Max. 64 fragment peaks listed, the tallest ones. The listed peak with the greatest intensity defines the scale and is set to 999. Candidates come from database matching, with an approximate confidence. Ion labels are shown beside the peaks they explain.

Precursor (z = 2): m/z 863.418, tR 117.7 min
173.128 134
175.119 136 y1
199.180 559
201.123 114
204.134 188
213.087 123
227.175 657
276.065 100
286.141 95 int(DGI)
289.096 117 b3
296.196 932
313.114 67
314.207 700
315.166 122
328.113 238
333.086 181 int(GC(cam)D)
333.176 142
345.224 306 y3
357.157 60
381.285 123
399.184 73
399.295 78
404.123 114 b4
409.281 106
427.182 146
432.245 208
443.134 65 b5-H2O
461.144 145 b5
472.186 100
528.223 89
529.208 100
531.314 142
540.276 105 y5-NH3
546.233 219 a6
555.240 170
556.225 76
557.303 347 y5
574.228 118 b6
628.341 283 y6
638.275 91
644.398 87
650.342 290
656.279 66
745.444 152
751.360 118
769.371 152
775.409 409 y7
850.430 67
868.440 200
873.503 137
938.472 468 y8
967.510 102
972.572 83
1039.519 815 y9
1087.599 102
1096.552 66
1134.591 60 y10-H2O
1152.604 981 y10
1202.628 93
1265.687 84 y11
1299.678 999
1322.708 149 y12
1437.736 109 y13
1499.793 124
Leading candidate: AGC(cam)DGILTYFAPDVAR - 99%
Mods: carbamidomethylation on C3; Calculated monoisotopic mass: 1724.8192 Da; Intensity explained: 38%; Bond coverage: 11 of 15; Residues the ladder does not order: A1-C3, P12-D13, V14-A15
Further peaks fit a co-eluting peptide: LLSLPDDVQTLVVEGK [z=2] - y2 204.134, b2 227.175, b3 314.207, y3 333.176, y4 432.245, y5 531.314, y6 644.398, y7 745.444, y8 873.503, y9 972.572, y10 1087.599, y11 1202.628, y12 1299.678, y14 1499.793

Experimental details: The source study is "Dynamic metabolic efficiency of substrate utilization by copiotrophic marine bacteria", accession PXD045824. The study covers Alteromonas macleodii and Ruegeria pomeroyi DSS-3. Sample conditions: strain: DSS-3; material: cells; medium: acetate. The proteins had been digested by trypsin. The spectra were recorded on Orbitrap Fusion.